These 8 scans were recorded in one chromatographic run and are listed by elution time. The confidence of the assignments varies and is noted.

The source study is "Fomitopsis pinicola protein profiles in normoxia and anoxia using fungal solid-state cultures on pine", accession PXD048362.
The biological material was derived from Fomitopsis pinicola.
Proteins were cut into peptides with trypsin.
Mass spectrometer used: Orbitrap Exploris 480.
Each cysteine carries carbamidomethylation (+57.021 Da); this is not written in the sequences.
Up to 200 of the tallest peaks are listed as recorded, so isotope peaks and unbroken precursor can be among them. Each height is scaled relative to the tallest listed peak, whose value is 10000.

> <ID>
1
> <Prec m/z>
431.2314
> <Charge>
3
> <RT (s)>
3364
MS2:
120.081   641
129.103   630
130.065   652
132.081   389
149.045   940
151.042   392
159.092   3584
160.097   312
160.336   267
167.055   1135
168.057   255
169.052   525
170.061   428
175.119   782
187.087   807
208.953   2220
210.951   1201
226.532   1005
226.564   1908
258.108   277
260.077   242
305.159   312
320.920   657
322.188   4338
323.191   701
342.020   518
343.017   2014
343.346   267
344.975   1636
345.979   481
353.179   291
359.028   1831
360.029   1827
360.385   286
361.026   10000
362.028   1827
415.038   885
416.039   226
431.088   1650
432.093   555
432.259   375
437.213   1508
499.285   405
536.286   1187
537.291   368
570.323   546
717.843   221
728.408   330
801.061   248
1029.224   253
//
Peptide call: KLGAEAWVDFR, 99%
Chemical formula: C60H90N16O16
Precursor neutral mass: 1290.672 Da
Interpreted peaks: 120.081 [imm F]; 159.092 [imm W]; 160.097 [imm W isotope]; 175.119 [y1]; 258.108 [internal-GAE]; 305.159 [y2-NH3]; 322.188 [y2]; 323.191 [y2 isotope]; 437.213 [y3]; 499.285 [b5]; 536.286 [y4]; 537.291 [y4 isotope]; 570.323 [b6]

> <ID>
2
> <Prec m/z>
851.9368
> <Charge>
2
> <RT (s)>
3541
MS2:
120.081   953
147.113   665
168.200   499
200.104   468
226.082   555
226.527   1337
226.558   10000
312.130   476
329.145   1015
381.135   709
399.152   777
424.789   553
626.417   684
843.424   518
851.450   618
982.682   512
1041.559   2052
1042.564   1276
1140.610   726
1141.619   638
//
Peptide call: QAESFVGDDQPVVAIK, 90%
Chemical formula: C75H119N19O26
Protein: Replication protein A subunit (FOMPIDRAFT_1147992, S8E2K2)
Precursor neutral mass: 1701.859 Da
Interpreted peaks: 120.081 [imm F]; 147.113 [y1]; 200.104 [b2]; 329.145 [b3]; 399.152 [b4-NH3]; 626.417 [y6]; 843.424 [precursor-NH3++]; 1041.559 [y10]; 1042.564 [y10 isotope]; 1140.610 [y11]; 1141.619 [y11 isotope]

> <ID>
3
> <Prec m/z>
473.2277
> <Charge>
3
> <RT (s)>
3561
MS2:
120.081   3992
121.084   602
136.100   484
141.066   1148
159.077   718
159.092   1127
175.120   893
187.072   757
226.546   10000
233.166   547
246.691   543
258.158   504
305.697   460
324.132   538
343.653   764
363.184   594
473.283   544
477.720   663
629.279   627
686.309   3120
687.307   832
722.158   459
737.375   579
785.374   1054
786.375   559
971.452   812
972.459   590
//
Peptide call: ADFLWVGHEGMR, 99%
Chemical formula: C64H92N18O17S
Protein: Terpene cyclase/mutase family member (FOMPIDRAFT_1023482, S8FHP1)
Precursor neutral mass: 1416.661 Da
Interpreted peaks: 120.081 [imm F]; 121.084 [imm F isotope]; 159.077 [a2]; 159.092 [imm W]; 175.120 [y1]; 187.072 [b2]; 324.132 [internal-GHE]; 343.653 [y6++]; 363.184 [y3]; 477.720 [y8-NH3++]; 629.279 [y5]; 686.309 [y6]; 687.307 [y6 isotope]; 785.374 [y7]; 786.375 [y7 isotope]; 971.452 [y8]; 972.459 [y8 isotope]

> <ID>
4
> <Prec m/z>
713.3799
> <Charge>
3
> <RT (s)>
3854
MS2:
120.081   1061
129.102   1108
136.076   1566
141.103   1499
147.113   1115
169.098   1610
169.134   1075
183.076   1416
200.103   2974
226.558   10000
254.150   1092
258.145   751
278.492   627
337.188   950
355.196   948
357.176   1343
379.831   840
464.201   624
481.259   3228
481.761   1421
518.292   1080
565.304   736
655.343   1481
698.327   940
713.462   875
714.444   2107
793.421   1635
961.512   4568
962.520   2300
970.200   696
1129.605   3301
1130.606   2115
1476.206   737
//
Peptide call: AQVDAGLPVGTPAPAFQQGSVK, 90%
Chemical formula: C95H152N26O30
Protein: Uncharacterized protein (FOMPIDRAFT_1062930, S8DQJ9)
Precursor neutral mass: 2137.118 Da
Interpreted peaks: 120.081 [imm F]; 129.102 [y1-H2O]; 141.103 [internal-PA-CO]; 147.113 [y1]; 169.098 [internal-PA]; 183.076 [b2-NH3]; 200.103 [b2]; 254.150 [internal-PVG]; 258.145 [internal-VGT]; 337.188 [internal-PAPA]; 355.196 [internal-PVGT]; 357.176 [internal-DAGL]; 481.259 [y9++]; 481.761 [y9++ isotope]; 518.292 [y5]; 565.304 [y11++]; 655.343 [b7]; 793.421 [y7]; 961.512 [y9]; 962.520 [y9 isotope]; 1129.605 [y11]; 1130.606 [y11 isotope]

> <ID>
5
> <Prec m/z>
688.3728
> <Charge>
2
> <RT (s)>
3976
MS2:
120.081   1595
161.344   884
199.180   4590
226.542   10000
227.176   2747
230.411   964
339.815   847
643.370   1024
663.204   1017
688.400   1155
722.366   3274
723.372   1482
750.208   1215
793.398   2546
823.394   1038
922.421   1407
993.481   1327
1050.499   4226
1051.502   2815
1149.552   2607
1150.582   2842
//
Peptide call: LIVGAEAPTYWR, 90%
Chemical formula: C65H98N16O17
Precursor neutral mass: 1374.731 Da
Interpreted peaks: 199.180 [a2]; 227.176 [b2]; 722.366 [y5]; 723.372 [y5 isotope]; 793.398 [y6]; 993.481 [y8]; 1050.499 [y9]; 1051.502 [y9 isotope]

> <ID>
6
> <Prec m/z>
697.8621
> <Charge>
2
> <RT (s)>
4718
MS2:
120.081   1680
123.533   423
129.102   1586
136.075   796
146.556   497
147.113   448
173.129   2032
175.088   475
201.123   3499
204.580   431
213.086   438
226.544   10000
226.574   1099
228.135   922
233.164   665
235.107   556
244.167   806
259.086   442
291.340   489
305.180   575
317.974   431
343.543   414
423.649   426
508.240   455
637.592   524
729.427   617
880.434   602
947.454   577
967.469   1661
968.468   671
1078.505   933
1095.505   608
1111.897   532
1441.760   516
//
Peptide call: SLVQSAEDFLGTK, 90%
Chemical formula: C61H99N15O22
Protein: Actin-like ATPase domain-containing protein (FOMPIDRAFT_1168206, S8DXH0)
Precursor neutral mass: 1393.710 Da
Interpreted peaks: 120.081 [imm F]; 129.102 [y1-H2O]; 147.113 [y1]; 173.129 [a2]; 201.123 [b2]; 305.180 [y3]; 880.434 [y8]; 967.469 [y9]; 968.468 [y9 isotope]; 1078.505 [y10-NH3]

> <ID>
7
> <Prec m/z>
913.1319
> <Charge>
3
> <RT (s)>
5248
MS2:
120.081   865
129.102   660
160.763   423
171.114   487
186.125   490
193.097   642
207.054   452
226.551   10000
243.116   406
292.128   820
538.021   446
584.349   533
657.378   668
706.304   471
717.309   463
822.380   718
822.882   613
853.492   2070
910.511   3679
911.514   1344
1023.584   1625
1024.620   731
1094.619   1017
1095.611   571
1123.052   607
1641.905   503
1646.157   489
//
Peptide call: GYAMGKEFFDQGVNVALGPVTGGPLGR, 60%
Precursor neutral mass: 2736.374 Da
Interpreted peaks: 120.081 [imm F]; 171.114 [internal-VA]; 186.125 [internal-GK]; 193.097 [a2]; 292.128 [b3]; 657.378 [y7]; 822.380 [b15++]; 822.882 [b15++ isotope]; 853.492 [y9]; 910.511 [y10]; 911.514 [y10 isotope]; 1023.584 [y11]; 1094.619 [y12]

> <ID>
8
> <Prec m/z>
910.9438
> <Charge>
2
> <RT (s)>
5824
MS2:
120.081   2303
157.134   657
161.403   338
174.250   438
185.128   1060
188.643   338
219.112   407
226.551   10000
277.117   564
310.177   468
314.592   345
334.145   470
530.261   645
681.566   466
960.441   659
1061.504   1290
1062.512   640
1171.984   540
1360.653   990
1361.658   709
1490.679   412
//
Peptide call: IAFEGELTDALMGYYK, 90%
Chemical formula: C84H125N17O26S
Protein: Aminopeptidase (FOMPIDRAFT_1169421, S8DMV1)
Precursor neutral mass: 1819.873 Da
Interpreted peaks: 120.081 [imm F]; 157.134 [a2]; 185.128 [b2]; 310.177 [y2]; 530.261 [y4]; 960.441 [y8]; 1061.504 [y9]; 1062.512 [y9 isotope]; 1360.653 [y12]; 1361.658 [y12 isotope]